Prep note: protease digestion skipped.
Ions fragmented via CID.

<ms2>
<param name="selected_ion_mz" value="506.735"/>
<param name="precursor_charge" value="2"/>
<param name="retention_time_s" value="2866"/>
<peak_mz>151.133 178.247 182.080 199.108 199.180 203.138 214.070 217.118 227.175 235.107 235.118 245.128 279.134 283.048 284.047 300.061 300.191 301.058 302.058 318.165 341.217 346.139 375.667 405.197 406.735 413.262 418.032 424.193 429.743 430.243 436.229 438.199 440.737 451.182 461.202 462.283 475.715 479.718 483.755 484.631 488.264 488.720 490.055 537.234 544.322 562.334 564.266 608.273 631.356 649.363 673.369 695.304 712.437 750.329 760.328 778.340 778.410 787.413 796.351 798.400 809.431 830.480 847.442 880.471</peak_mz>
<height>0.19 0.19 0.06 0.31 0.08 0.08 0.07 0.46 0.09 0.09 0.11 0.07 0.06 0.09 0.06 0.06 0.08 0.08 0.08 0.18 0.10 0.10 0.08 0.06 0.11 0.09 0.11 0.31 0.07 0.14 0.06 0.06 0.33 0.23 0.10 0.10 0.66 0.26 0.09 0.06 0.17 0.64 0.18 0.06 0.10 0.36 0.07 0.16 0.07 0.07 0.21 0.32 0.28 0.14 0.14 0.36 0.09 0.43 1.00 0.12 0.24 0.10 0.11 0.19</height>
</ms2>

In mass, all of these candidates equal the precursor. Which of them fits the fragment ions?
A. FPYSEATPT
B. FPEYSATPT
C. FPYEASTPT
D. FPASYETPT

Answer: C
Count the b and y ions that match: 5 for A, 6 for B, 8 for C and 5 for D.

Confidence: 0.99
Fragment annotation:
mz,ion
199.108,y2-H2O
217.118,y2
245.128,b2
318.165,y3
405.197,y4
451.182,int. YEAS
461.202,int. PYEA
537.234,b4
608.273,b5
695.304,b6
750.329,y7-H2O
778.340,b7-H2O
796.351,b7